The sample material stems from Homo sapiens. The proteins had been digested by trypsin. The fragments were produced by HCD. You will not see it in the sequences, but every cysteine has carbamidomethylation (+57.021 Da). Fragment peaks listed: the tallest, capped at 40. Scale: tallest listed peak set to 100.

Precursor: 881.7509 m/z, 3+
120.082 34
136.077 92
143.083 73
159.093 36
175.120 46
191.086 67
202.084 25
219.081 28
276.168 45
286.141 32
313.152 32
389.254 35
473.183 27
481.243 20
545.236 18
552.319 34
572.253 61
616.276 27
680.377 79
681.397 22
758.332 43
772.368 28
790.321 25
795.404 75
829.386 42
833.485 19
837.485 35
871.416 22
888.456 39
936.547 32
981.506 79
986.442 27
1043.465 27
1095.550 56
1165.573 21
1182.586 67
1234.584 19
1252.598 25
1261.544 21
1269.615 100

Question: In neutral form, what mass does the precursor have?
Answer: Evaluating 3 × (m/z − 1.00728) gives 2642.231 Da.

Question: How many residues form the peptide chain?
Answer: A total of 23 residues.

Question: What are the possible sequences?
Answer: SMPTNCVWLDGLSSNVSDQYLTR, 99%

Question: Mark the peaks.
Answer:
* 175.120 = y1
* 276.168 = y2
* 389.254 = y3
* 552.319 = y4
* 680.377 = y5
* 795.404 = y6
* 981.506 = y8
* 1095.550 = y9
* 1182.586 = y10
* 1269.615 = y11
* 219.081 = b2
* 790.321 = b7
* 1261.544 = b11
* 1252.598 = y11-NH3
* 191.086 = a2
* 202.084 = int SN
* 286.141 = int LDG
* 313.152 = int PTN
* 473.183 = int PTNC
* 572.253 = int PTNCV
* 758.332 = int PTNCVW
* 136.077 = Y immonium
* 159.093 = W immonium

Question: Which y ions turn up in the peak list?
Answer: y1, y2, y3, y4, y5, y6, y8, y9, y10 and y11.

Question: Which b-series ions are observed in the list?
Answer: b2, b7 and b11.

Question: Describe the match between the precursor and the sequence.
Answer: The computed m/z is 881.7441; the error is therefore +7.7 ppm.

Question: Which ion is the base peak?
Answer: Ion y11 is the peak at m/z 1269.615: the last 11 residues (SSNVSDQYLTR), charge 1+.